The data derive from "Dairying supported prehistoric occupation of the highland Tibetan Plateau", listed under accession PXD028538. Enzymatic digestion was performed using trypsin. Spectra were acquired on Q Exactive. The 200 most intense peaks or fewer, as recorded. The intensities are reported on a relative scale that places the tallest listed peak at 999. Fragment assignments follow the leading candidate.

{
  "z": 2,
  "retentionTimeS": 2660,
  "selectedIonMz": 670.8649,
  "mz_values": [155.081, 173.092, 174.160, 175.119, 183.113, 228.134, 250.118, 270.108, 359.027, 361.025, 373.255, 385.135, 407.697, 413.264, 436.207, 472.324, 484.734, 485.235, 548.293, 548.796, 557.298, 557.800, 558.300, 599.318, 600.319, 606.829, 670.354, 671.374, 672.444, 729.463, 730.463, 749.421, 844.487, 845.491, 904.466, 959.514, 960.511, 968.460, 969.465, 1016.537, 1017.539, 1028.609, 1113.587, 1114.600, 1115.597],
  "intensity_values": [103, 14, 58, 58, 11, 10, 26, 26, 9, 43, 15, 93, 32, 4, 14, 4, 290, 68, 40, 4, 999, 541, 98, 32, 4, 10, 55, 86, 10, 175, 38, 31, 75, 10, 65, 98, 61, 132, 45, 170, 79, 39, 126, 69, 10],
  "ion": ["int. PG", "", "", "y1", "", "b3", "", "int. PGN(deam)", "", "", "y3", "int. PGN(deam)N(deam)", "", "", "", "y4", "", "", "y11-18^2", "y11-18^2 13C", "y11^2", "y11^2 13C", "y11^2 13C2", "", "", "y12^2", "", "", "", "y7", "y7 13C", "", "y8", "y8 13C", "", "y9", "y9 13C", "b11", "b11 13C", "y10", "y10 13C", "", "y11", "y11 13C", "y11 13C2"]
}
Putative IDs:
- GAVPGN(deam)N(deam)GSLVVVR (prob. 0.99)
Elemental formula: C57H97N17O20
Calculated mass: 1339.7096 Da
Share of listed intensity explained: 78%
Bonds covered: 9 of 13
Order not fixed by the main ion series: G1-A2, G8-L10